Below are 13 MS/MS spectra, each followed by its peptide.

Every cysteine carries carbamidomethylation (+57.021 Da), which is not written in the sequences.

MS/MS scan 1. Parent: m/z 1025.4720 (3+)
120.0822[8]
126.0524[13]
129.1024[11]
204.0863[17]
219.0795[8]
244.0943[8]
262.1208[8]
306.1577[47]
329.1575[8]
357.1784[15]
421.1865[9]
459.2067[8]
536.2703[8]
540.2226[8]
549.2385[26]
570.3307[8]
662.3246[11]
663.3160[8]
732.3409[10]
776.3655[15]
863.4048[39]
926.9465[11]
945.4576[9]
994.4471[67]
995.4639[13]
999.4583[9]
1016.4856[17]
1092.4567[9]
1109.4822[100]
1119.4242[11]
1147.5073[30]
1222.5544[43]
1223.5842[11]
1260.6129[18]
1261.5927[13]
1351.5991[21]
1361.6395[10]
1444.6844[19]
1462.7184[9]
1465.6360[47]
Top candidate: LKEAQNTCAMLTTFNEIDMSNIQDMR
Conf.: 99%
Interpreted peaks:
imm(F): 120.0822
internal-MS: 219.0795
internal-NE: 244.0943
internal-FN: 262.1208
y2: 306.1577
internal-NEI: 357.1784
y3: 421.1865
y4: 549.2385
b5: 570.3307
y5: 662.3246
y6: 776.3655
y7: 863.4048
b16^2+: 926.9465
b8: 945.4576
y8: 994.4471
b9-NH3: 999.4583
b9: 1016.4856
y9-NH3: 1092.4567
y9: 1109.4822
b10: 1147.5073
y10: 1222.5544
b11: 1260.6129
y11: 1351.5991
b12: 1361.6395
b13-H2O: 1444.6844
b13: 1462.7184
y12: 1465.6360

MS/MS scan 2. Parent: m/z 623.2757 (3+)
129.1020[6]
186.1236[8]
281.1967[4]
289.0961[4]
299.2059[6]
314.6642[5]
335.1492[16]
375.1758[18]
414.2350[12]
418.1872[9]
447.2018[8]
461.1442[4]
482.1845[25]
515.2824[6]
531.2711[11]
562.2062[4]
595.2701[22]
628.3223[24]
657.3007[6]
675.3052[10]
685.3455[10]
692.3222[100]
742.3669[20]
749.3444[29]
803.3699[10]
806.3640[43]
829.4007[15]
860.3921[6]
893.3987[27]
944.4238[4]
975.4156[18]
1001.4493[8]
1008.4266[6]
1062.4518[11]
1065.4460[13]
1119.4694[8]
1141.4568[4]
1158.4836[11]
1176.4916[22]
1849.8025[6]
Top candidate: GKIDTCQGDSGGPLM[Oxidation]CR
Conf.: 99%
Interpreted peaks:
b2: 186.1236
b3-H2O: 281.1967
internal-CQ: 289.0961
b3: 299.2059
y2: 335.1492
y6^2+: 375.1758
b4: 414.2350
y3-CH4SO: 418.1872
y8^2+: 447.2018
internal-CQGD: 461.1442
y3: 482.1845
b5: 515.2824
y4-CH4SO: 531.2711
y4: 595.2701
y5-CH4SO: 628.3223
b6-H2O: 657.3007
b6: 675.3052
y6-CH4SO: 685.3455
y5: 692.3222
y7-CH4SO: 742.3669
y6: 749.3444
b7: 803.3699
y7: 806.3640
y8-CH4SO: 829.4007
b8: 860.3921
y8: 893.3987
y9-CH4SO: 944.4238
b9: 975.4156
y10-CH4SO: 1001.4493
y9: 1008.4266
b10: 1062.4518
y10: 1065.4460
b11: 1119.4694
b12-H2O: 1158.4836
b12: 1176.4916

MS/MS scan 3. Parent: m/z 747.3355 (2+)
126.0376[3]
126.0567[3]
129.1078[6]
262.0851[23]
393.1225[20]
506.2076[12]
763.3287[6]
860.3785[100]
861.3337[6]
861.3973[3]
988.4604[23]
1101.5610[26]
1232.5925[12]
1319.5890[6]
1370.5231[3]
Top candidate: TCMLKPNAQCDR
Conf.: 90%
Interpreted peaks:
b2: 262.0851
b3: 393.1225
b4: 506.2076
y6: 763.3287
y7: 860.3785
y8: 988.4604
y9: 1101.5610
y10: 1232.5925

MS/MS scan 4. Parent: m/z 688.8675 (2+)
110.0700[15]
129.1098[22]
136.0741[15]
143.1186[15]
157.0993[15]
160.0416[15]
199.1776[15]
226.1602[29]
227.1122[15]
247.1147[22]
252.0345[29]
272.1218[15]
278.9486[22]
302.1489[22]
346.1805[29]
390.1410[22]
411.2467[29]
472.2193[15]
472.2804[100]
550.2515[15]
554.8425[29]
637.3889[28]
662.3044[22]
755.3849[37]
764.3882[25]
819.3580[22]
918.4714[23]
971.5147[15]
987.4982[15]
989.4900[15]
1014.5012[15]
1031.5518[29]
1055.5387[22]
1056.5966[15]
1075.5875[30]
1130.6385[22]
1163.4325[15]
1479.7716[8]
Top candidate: VM[Oxidation]VLYPLPDTGR
Conf.: 90%
Interpreted peaks:
imm(Y): 136.0741
b2: 247.1147
b3: 346.1805
y8: 918.4714
y9: 1031.5518
y10: 1130.6385

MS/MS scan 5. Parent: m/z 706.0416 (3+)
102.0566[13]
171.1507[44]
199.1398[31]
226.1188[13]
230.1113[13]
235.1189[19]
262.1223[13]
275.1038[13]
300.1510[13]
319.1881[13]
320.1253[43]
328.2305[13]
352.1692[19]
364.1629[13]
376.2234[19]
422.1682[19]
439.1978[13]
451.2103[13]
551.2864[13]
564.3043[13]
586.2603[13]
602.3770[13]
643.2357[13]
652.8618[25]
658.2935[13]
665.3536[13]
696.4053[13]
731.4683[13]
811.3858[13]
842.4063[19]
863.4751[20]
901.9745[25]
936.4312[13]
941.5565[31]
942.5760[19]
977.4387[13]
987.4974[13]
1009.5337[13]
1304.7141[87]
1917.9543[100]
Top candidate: VVDGFFFPHEPIELLTQK
Conf.: 90%
Interpreted peaks:
a2: 171.1507
b2: 199.1398
internal-TQ: 230.1113
internal-PH: 235.1189
internal-DGF: 320.1253
y3: 376.2234
y5: 602.3770
y11^2+: 652.8618
y15^2+: 901.9745
y8: 941.5565
y11: 1304.7141
y16: 1917.9543

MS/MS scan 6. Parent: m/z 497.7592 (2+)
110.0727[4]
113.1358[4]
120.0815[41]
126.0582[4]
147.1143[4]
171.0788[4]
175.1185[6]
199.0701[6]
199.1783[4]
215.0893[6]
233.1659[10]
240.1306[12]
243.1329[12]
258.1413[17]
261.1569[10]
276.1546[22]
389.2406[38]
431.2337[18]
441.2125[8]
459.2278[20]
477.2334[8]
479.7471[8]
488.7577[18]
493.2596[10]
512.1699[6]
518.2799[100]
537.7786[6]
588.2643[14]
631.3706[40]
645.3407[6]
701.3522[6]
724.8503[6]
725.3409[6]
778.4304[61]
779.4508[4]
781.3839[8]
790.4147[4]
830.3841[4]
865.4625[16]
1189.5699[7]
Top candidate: ESFLEIEK
Conf.: 99%
Interpreted peaks:
imm(F): 120.0815
y1: 147.1143
b2-H2O: 199.0701
internal-FL-CO: 233.1659
internal-LE: 243.1329
y2-H2O: 258.1413
internal-FL: 261.1569
y2: 276.1546
y3: 389.2406
b4-H2O: 459.2278
b4: 477.2334
parent-H2O^2+: 488.7577
y4: 518.2799
b5-H2O: 588.2643
y5: 631.3706
b6-H2O: 701.3522
y6: 778.4304
b7-H2O: 830.3841
y7: 865.4625

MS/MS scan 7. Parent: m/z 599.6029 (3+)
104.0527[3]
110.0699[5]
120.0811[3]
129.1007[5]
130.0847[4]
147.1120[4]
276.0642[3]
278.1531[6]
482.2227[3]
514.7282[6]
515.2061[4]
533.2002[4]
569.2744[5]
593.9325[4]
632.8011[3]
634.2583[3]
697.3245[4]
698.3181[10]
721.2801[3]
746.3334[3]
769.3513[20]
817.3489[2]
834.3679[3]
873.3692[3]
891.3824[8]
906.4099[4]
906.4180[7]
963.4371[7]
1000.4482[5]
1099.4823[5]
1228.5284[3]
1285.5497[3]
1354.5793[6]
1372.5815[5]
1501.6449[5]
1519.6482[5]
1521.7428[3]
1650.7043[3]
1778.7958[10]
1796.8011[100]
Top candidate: CDKETSLGHAEGSFMK
Conf.: 99%
Interpreted peaks:
imm(M): 104.0527
imm(H): 110.0699
imm(F): 120.0811
y1-H2O: 129.1007
y1-NH3: 130.0847
y1: 147.1120
b2: 276.0642
y2: 278.1531
y9^2+: 482.2227
b9^2+: 514.7282
b4: 533.2002
y5: 569.2744
parent-NH3^3+: 593.9325
y12^2+: 632.8011
b5: 634.2583
y13^2+: 697.3245
y6: 698.3181
b6: 721.2801
y7: 769.3513
b7-NH3: 817.3489
b7: 834.3679
b8-H2O: 873.3692
b8: 891.3824
y8: 906.4099
y9: 963.4371
b10: 1099.4823
b11: 1228.5284
b12: 1285.5497
b13-H2O: 1354.5793
b13: 1372.5815
b14-H2O: 1501.6449
b14: 1519.6482
y14: 1521.7428
b15: 1650.7043
parent: 1796.8011

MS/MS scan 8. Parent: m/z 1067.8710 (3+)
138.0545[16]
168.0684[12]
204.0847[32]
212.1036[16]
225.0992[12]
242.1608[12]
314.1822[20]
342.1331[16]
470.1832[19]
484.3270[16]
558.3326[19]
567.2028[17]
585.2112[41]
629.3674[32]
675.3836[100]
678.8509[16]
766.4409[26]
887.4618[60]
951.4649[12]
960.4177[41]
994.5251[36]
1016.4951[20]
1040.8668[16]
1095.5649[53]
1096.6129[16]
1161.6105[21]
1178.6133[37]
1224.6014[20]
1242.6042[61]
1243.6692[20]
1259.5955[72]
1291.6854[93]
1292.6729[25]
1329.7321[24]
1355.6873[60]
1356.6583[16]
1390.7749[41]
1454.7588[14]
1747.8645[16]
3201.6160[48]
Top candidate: LRELYPDEQDLFDIVLM[Oxidation]TNNHAQVGVR
Conf.: 90%
Interpreted peaks:
y3-NH3: 314.1822
internal-PDE: 342.1331
y5: 558.3326
y6: 629.3674
b5: 675.3836
y7: 766.4409
b7: 887.4618
y9: 994.5251
b8: 1016.4951
y10: 1095.5649
y11-H2O: 1224.6014
y11: 1242.6042
b10: 1259.5955
y12-CH4SO: 1291.6854
y12: 1355.6873
y13: 1454.7588
b14: 1747.8645
parent: 3201.6160

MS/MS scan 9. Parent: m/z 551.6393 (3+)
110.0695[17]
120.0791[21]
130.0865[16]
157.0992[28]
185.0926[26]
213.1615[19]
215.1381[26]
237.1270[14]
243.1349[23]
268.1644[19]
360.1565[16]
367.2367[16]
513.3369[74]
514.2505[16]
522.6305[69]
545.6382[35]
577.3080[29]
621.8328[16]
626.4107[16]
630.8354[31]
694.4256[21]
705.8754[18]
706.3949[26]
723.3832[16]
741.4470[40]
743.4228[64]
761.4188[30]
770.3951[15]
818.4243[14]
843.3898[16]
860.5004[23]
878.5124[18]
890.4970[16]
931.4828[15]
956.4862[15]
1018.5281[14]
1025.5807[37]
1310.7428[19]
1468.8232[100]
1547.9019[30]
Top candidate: SPGTATIFHDIPGLVK
Conf.: 99%
Interpreted peaks:
imm(H): 110.0695
imm(F): 120.0791
y1-NH3: 130.0865
a2: 157.0992
b2: 185.0926
internal-LV: 213.1615
internal-TI: 215.1381
internal-IPG: 268.1644
internal-PGLV: 367.2367
y5: 513.3369
b10^2+: 514.2505
y15^3+: 522.6305
parent-H2O^3+: 545.6382
y13^2+: 706.3949
y7: 741.4470
y8-H2O: 860.5004
y8: 878.5124
y9: 1025.5807
y12: 1310.7428
y14: 1468.8232

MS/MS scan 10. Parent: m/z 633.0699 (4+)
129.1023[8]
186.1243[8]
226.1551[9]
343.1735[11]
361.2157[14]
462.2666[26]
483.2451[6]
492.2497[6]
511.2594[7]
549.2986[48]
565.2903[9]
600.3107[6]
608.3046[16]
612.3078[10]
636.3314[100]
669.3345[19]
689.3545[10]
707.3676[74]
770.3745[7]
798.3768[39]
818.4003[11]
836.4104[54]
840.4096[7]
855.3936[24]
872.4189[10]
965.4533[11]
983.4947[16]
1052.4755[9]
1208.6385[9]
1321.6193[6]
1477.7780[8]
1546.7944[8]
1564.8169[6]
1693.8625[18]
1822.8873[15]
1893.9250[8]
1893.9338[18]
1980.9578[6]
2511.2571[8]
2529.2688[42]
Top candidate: ADRPATGEGKPKPATSEEASSTSVR
Conf.: 99%
Interpreted peaks:
internal-GK: 186.1243
internal-KP: 226.1551
b3: 343.1735
y3: 361.2157
y4: 462.2666
b10-H2O^2+: 483.2451
b10^2+: 492.2497
b5: 511.2594
y5: 549.2986
b17^3+: 565.2903
b18^3+: 608.3046
b6: 612.3078
y6: 636.3314
b7: 669.3345
y7-H2O: 689.3545
y7: 707.3676
a8: 770.3745
b8: 798.3768
y8-H2O: 818.4003
y8: 836.4104
b9: 855.3936
y9: 965.4533
b10: 983.4947
y10: 1052.4755
b12: 1208.6385
y13: 1321.6193
b15: 1477.7780
y15: 1546.7944
b16: 1564.8169
b17: 1693.8625
b18: 1822.8873
b19: 1893.9338
b20: 1980.9578
parent: 2529.2688

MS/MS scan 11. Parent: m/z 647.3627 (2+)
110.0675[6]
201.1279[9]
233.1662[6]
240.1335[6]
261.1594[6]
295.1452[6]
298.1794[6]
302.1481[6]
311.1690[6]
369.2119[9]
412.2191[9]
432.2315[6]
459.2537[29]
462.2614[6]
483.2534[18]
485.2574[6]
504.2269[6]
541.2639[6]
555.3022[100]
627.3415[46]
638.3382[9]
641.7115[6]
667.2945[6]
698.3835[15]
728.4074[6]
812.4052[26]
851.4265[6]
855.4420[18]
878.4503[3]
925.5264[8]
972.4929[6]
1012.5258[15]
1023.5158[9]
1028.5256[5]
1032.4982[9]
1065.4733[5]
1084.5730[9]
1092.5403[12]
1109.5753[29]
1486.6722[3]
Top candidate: ALPSLNAPAPGGTK
Conf.: 90%
Interpreted peaks:
internal-APA: 240.1335
b4: 369.2119
internal-PSLN: 412.2191
y5: 459.2537
internal-PSLNA: 483.2534
y12^2+: 555.3022
y7: 627.3415
y8: 698.3835
y10: 925.5264
y11: 1012.5258
y12: 1109.5753

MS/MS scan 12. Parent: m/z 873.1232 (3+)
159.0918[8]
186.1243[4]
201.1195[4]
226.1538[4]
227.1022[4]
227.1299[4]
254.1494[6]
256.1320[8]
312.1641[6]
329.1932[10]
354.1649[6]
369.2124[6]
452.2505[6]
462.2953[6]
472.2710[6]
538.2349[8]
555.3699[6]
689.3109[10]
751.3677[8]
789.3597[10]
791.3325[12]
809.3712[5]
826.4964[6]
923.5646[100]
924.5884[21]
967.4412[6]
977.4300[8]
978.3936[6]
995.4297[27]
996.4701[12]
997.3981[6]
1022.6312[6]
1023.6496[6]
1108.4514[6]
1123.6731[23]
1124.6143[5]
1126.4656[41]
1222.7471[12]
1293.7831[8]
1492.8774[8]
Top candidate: HSNAQSPSWMPTAVTVPTGLILPGR
Conf.: 90%
Interpreted peaks:
imm(W): 159.0918
y3-NH3: 312.1641
y3: 329.1932
internal-PTAV: 369.2124
b5: 538.2349
b15-H2O^2+: 789.3597
b8-H2O: 791.3325
y9: 923.5646
a9: 967.4412
b9: 995.4297
y10: 1022.6312
b10-H2O: 1108.4514
y11: 1123.6731
b10: 1126.4656
y12: 1222.7471
y13: 1293.7831

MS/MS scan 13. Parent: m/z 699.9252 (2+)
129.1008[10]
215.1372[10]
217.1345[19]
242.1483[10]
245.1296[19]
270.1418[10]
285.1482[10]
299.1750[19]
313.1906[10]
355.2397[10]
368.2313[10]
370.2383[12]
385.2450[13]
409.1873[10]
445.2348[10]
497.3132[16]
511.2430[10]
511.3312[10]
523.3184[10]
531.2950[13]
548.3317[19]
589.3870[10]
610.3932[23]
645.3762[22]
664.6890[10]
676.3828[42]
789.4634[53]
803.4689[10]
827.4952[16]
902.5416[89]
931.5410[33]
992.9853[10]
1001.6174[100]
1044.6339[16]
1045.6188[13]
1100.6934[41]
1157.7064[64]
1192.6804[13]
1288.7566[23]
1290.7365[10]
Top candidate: GAIGVVLLQYPIR
Conf.: 99%
Interpreted peaks:
b3: 242.1483
b4: 299.1750
y3-NH3: 368.2313
b6: 497.3132
y4-NH3: 531.2950
b7: 610.3932
y5: 676.3828
y6: 789.4634
y7: 902.5416
y8: 1001.6174
y9: 1100.6934
y10: 1157.7064

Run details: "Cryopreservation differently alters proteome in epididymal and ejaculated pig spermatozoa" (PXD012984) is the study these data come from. The sample originates from Sus scrofa domesticus. The study compares the proteome of fresh and frozen-thawed boar spermatozoa taken from the cauda epididymis and from the ejaculate of the same boars, which differ in how well they survive freezing. Four sperm sources (fresh and frozen-thawed, epididymal and ejaculated) were quantified by SWATH with three technical replicates each. Conditions of this sample: material: spermatozoa. Peptides were generated by digestion with trypsin. Data were collected on TripleTOF 5600.